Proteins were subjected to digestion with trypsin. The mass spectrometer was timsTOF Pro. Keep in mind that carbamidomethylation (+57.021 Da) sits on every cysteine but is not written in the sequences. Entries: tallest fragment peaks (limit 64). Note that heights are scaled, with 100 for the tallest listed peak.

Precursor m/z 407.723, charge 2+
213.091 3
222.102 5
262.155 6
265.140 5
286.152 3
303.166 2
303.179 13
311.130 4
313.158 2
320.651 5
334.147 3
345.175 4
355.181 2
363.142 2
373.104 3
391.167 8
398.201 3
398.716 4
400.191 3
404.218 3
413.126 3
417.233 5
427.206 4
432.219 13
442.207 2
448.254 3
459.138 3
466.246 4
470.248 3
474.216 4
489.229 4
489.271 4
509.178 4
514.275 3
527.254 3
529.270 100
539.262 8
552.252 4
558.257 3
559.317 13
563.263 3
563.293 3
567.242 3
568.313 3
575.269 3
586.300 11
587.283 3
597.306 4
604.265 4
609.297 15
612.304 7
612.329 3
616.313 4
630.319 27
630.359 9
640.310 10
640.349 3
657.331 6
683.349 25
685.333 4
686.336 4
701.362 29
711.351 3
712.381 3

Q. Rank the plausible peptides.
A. LATPEQR
How sure: 99%

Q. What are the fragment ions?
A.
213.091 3 unknown
222.102 5 unknown
262.155 6 unknown
265.140 5 y4(2+)
286.152 3 y2-17
303.166 2 unknown
303.179 13 y2
311.130 4 unknown
313.158 2 unknown
320.651 5 unknown
334.147 3 unknown
345.175 4 unknown
355.181 2 unknown
363.142 2 unknown
373.104 3 unknown
391.167 8 unknown
398.201 3 unknown
398.716 4 parent-18(2+)
400.191 3 unknown
404.218 3 unknown
413.126 3 unknown
417.233 5 unknown
427.206 4 unknown
432.219 13 y3
442.207 2 unknown
448.254 3 unknown
459.138 3 unknown
466.246 4 unknown
470.248 3 unknown
474.216 4 unknown
489.229 4 unknown
489.271 4 unknown
509.178 4 unknown
514.275 3 unknown
527.254 3 unknown
529.270 100 y4
539.262 8 unknown
552.252 4 unknown
558.257 3 unknown
559.317 13 unknown
563.263 3 unknown
563.293 3 unknown
567.242 3 unknown
568.313 3 unknown
575.269 3 unknown
586.300 11 unknown
587.283 3 unknown
597.306 4 unknown
604.265 4 unknown
609.297 15 unknown
612.304 7 y5-18
612.329 3 unknown
616.313 4 unknown
630.319 27 y5
630.359 9 unknown
640.310 10 unknown
640.349 3 unknown
657.331 6 unknown
683.349 25 y6-18
685.333 4 unknown
686.336 4 unknown
701.362 29 y6
711.351 3 unknown
712.381 3 unknown